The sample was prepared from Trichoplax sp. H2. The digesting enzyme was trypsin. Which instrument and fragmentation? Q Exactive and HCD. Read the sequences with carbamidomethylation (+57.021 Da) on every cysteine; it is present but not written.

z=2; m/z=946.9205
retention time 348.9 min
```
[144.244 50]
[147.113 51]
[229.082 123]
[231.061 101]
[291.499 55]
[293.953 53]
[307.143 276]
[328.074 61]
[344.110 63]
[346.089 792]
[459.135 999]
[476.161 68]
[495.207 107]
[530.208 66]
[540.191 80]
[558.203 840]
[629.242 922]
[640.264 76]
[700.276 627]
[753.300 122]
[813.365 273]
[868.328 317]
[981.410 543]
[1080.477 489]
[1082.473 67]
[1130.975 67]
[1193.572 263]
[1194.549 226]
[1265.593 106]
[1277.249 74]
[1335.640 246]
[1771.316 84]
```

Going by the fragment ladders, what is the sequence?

The precursor ion at m/z 946.9205 carries charge 2+, so its neutral mass is 1891.826 Da.

Beginning at water plus a proton (19.018), read the y ions from the C-terminus:
y1 147.113: +128.095 = K
y2 307.143: +160.030 = C(+57.02)
y4 495.207: +188.064 = maybe G + M, or S + T; order not shown
y? 753.300: +258.093 = maybe E + E
y? 868.328: +115.028 = D
y? 981.410: +113.082 = L/I
y? 1080.477: +99.067 = V
y? 1193.572: +113.095 = L/I
y? 1335.640: +142.068 = maybe A + A
Whole peptide (MH+) minus the last y ion: 557.19 = an unread stretch

b-ion ladder, read starting at the N-terminus, from a single proton (1.007):
b2 229.082: +228.075 = maybe M + P, or N + N; order not shown
b3 344.110: +115.028 = D
b4 459.135: +115.025 = D
b5 558.203: +99.068 = V
b6 629.242: +71.039 = A
b7 700.276: +71.034 = A
b8 813.365: +113.089 = L/I

What the steps support is <gap 228.075>DDVAALVLD<gap 258.093><gap 188.064>CK; they leave the rest open. L is written for L/I.

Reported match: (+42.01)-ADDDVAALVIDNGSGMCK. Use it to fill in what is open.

228.075 Da is (+42.01)-AD, whose residues add up to 228.075.
258.093 Da is NGS, whose residues add up to 258.096.
188.064 Da is GM, whose residues add up to 188.062.
Whole peptide: calculated 1891.829 Da, measured 1891.826.

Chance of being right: 99%
Fragment matches: {"147.113": "y1", "307.143": "y2", "495.207": "y4", "753.300": "y7", "868.328": "y8", "981.410": "y9", "1080.477": "y10", "1193.572": "y11", "1335.640": "y13", "229.082": "b2", "344.110": "b3", "459.135": "b4", "558.203": "b5", "629.242": "b6", "700.276": "b7", "813.365": "b8", "540.191": "b5-H2O", "530.208": "a5", "231.061": "int(DD)", "346.089": "int(DDD)"}